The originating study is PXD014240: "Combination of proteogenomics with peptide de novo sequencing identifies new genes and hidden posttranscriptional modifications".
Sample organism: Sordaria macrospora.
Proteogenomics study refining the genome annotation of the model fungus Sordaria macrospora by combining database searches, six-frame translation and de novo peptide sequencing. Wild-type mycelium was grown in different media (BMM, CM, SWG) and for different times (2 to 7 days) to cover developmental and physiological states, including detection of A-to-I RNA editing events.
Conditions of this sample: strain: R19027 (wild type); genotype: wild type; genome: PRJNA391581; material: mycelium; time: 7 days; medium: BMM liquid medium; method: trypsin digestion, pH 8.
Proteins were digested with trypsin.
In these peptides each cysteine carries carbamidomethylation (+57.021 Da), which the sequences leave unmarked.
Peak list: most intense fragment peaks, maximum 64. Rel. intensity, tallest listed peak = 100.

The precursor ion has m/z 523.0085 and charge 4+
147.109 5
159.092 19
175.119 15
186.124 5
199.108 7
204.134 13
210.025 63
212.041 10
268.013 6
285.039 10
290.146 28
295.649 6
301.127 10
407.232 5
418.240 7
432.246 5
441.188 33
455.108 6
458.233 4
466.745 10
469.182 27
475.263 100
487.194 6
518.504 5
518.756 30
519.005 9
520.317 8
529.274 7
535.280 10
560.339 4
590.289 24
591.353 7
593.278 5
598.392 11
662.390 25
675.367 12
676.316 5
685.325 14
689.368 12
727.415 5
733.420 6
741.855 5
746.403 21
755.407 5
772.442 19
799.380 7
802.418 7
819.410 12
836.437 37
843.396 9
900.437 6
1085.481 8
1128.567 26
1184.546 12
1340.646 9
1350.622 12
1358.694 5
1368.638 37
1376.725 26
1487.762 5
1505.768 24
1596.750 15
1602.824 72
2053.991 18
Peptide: EGYHPEAYRVPSLDGKDR - 0.90
Molecular formula: C91H137N27O30 | Theoretical neutral mass: 2088.0025 Da | Mass error: +1.2 ppm | Backbone bonds with an ion: 8 of 17 | Neutral mass: 2088.005 Da | Order taken from the database: E1-H4, A7-L13
Annotation: 475.263 -> y4, 1602.824 -> y14, 1368.638 -> b12-H2O, 290.146 -> y2, 469.182 -> b4-H2O, 1376.725 -> y12, 590.289 -> y5, 1505.768 -> y13, 159.092 -> y4^3+, 175.119 -> y1, 1596.750 -> b14-H2O, 1184.546 -> b10-H2O, 301.127 -> internal-YH, 1085.481 -> b9-H2O, 418.240 -> y3, 295.649 -> y5^2+, 487.194 -> b4, 900.437 -> b16^2+, 186.124 -> internal-GK, 518.504 -> precursor-H2O^4+, 1487.762 -> y13-H2O, 741.855 -> b13-NH3^2+, 458.233 -> y4-NH3